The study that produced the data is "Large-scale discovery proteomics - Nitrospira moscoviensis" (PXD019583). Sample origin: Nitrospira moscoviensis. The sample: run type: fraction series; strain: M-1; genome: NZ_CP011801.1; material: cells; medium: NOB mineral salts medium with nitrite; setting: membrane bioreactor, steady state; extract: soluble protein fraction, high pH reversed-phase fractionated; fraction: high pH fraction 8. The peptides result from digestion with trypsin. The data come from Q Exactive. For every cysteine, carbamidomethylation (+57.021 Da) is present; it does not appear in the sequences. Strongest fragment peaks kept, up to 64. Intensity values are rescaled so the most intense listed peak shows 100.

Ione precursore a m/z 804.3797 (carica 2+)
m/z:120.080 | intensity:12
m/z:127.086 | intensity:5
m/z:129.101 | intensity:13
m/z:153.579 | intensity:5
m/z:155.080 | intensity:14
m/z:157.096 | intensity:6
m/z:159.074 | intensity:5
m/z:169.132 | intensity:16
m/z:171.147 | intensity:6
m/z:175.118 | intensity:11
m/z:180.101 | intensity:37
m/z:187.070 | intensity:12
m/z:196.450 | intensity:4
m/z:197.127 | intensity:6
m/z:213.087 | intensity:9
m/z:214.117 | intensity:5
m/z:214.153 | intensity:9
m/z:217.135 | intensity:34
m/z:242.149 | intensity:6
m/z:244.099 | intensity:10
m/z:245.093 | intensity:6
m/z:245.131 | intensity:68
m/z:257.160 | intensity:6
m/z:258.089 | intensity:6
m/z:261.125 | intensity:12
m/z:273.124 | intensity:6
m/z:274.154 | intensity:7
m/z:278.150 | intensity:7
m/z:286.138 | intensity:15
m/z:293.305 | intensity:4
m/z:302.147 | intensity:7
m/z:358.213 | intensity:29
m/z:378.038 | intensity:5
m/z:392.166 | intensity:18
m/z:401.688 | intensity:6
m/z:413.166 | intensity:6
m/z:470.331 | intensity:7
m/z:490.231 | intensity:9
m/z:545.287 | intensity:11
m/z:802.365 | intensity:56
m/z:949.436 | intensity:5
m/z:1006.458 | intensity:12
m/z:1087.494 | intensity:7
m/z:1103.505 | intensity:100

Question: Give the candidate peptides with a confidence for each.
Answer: IMLM(+15.99)PGFPCPLCR
Assignment confidence: 0.98

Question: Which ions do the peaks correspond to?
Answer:
175.118 y1
545.287 y4
802.365 y6
401.688 y6^2
949.436 y7
1006.458 y8
1103.505 y9
245.131 b2
358.213 b3
217.135 a2
127.086 int. PG-CO
155.080 int. PG
245.093 int. M(+15.99)P
258.089 int. PC
261.125 int. LM(+15.99)
302.147 int. PGF
392.166 int. MLM(+15.99)
120.080 F immonium

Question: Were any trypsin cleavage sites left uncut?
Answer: Zero.

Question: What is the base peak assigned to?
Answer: m/z 1103.505 is labelled y9, which refers to the last 9 residues (PGFPCPLCR), charge 1+.